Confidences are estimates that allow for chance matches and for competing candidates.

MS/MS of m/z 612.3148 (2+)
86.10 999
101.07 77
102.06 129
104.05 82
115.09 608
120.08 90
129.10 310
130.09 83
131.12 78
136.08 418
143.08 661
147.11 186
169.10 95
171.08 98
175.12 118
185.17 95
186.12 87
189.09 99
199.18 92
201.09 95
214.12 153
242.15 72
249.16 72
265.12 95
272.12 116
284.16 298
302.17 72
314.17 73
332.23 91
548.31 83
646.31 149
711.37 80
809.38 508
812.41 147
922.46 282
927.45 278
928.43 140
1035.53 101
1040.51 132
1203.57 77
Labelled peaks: {"L/I immonium": 86.10, "E immonium": 102.06, "Y immonium": 136.08, "b2-H2O": 171.08, "y1": 175.12, "internal-NV-CO": 186.12, "b2": 189.09, "internal-NV": 214.12, "b3-H2O": 284.16, "b3": 302.17, "y5": 646.31, "y6": 809.38, "y7": 922.46}
Candidate: STLLYEENVR
Confidence: 90%
Competing matches: none found
Formula: C53H86N14O19
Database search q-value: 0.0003

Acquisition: Organisms in this study: Anaerostipes caccae and Pseudoramibacter alactolyticus. Sample conditions: material: cells; time: mid-exponential phase. Protease for the digest: trypsin. Instrument = Q Exactive; fragmentation = HCD.